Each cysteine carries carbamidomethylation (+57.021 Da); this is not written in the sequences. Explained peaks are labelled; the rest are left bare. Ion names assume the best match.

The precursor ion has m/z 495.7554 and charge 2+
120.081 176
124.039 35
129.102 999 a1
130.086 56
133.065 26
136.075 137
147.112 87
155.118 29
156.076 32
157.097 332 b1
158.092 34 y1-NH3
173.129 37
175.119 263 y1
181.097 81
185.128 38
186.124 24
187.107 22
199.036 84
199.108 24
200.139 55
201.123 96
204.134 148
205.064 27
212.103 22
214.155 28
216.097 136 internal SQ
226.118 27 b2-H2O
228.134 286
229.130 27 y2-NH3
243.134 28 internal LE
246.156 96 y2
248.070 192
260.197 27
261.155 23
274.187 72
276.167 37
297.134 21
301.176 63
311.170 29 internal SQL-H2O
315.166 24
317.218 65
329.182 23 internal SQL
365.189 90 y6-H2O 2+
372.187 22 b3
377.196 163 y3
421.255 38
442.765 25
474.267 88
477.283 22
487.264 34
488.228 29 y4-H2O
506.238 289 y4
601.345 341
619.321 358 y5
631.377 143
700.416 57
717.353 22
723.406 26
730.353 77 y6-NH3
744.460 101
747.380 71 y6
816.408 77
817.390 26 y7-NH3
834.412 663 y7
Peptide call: (carb)-ISQLEMAR
Conf.: 0.90
Elemental formula: C40H71N13O14S | Matched intensity: 55% | Cleavages seen: 7 of 7 | Taxon: Homo sapiens | Measured neutral mass: 989.496 Da | Order not shown by the fragments: none

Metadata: Sample organism: Homo sapiens. Conditions of this sample: strain: LX-2; material: hepatic stellate cells (live-cell labeling); comparison: 10 µM DP-PT probe versus no-probe control. Cleavage enzyme: trypsin. Fragmentation was carried out by HCD, with Q Exactive as the instrument.